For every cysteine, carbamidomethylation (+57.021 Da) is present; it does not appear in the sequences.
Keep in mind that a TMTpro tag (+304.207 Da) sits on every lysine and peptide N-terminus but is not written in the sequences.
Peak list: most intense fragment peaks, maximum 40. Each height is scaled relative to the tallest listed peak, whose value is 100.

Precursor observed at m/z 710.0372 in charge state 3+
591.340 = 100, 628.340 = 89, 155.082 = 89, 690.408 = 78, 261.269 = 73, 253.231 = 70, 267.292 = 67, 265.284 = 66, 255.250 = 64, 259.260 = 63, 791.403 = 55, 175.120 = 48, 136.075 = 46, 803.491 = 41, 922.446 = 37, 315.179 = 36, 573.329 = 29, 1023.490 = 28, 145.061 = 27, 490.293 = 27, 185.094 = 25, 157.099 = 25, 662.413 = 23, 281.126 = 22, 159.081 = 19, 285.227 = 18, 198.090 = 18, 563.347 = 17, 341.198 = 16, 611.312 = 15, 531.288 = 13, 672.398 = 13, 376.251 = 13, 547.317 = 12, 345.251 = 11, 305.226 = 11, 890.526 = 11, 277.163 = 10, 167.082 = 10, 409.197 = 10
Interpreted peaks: immonium Y 136.075 | internal SG 145.061 | internal PG 155.082 | y1 175.120 | b1 376.251 | b2 490.293 | y5 531.288 | a3 563.347 | b3-H2O 573.329 | b3 591.340 | y6-NH3 611.312 | y6 628.340 | a4 662.413 | b4-H2O 672.398 | b4 690.408 | y7 791.403 | b5 803.491 | b6 890.526 | y8 922.446 | y9 1023.490
Interpretation: ANTVLSGGTTMYPGIADR (0.99)
Calculated mass: 2127.0955 Da
Precursor error: -2.7 ppm
Cleavages seen: 12 of 17
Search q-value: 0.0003
Termini: one end was not made by the enzyme

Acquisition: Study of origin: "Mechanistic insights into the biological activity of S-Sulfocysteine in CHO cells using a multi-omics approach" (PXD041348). The material is from Cricetulus griseus. Sample conditions: run type: fraction series; strain: CHO-K1 GS; material: cells; extract: tryptic peptides, high pH reversed-phase fraction; fraction: fraction 3. Protein digestion was performed with trypsin. The instrument used was timsTOF Pro.